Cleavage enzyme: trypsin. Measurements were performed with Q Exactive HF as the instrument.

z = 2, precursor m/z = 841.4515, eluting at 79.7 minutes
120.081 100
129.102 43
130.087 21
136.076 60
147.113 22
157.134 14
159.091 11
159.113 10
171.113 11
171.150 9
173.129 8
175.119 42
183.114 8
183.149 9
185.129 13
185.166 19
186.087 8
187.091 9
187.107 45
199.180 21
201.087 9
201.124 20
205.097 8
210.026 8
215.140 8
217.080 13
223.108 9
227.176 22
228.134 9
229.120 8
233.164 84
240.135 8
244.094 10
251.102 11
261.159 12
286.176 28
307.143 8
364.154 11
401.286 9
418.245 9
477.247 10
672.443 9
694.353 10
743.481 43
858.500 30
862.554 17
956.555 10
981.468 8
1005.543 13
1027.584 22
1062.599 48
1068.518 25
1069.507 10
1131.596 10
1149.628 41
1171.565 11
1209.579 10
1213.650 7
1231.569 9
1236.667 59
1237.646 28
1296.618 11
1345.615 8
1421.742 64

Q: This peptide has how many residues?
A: Its length is 17 residues.

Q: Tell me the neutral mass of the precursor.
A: 1680.888 Da, which is the difference m/z − 1.00728 multiplied by 2.

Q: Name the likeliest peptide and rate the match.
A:
  FIGGASSGFDAGTIILR (prob. 0.99)

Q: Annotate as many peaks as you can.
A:
imm F	120.081
a(2)	233.164
y(15)	1421.742
y(12)	1236.667
y(10)	1062.599
y(7)	743.481
y(1)	175.119
y(11)	1149.628
y(8)	858.500
int. II	227.176
int. II-CO	199.180
b(2)	261.159
int. IG	171.113
y(11)-H2O	1131.596
int. DAG	244.094
y(3)	401.286
y(6)	672.443
int. IGG	228.134
int. GF	205.097
int. GGA	186.087
int. TI	215.140

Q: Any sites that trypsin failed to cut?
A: There are none.

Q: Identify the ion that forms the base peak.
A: The signal at m/z 120.081 corresponds to imm F, namely the immonium ion of phenylalanine.

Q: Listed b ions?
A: b2.